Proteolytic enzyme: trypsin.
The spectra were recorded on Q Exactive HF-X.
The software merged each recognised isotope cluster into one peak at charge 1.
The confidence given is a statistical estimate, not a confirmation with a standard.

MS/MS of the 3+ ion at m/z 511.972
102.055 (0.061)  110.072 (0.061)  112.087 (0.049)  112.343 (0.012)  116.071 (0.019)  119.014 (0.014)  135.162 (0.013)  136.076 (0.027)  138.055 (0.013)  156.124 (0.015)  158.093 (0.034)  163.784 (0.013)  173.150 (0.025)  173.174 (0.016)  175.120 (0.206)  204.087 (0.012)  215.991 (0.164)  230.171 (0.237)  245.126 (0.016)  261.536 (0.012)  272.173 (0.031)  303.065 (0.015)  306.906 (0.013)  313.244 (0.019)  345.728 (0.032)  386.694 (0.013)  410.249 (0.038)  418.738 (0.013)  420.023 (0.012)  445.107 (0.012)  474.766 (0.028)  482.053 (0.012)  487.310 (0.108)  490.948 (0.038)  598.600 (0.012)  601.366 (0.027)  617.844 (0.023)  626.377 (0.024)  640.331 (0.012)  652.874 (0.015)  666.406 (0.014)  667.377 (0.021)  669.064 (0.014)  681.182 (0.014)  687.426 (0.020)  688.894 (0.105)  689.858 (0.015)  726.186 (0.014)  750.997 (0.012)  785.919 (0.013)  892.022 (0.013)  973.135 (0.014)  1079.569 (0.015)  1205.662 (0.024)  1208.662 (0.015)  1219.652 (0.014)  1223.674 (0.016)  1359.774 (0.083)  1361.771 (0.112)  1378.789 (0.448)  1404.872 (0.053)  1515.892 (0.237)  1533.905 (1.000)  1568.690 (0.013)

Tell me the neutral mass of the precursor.
1532.894 Da [(m/z − 1.00728) × 3].

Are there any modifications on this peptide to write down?
Yes, this peptide carries a TMT 6/10/11-plex tag on K2 and a TMT 6/10/11-plex tag on K6.

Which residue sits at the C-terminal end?
R = arginine.

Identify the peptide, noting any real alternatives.
EK(tmt)VEEK(tmt)ASR, 0.99

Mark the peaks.
102.055: a1 | 112.087: imm(R-NH3) | 158.093: y1-NH3 | 175.120: y1 | 230.171: tag ion | 245.126: y2-NH3 | 345.728: y4++ | 410.249: y5++ | 474.766: y6++ | 487.310: b2 | 601.366: b6++ | 1404.872: y8 | 1533.905: prec

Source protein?
Parathymosin (PTMS, P20962), residues 22 to 30.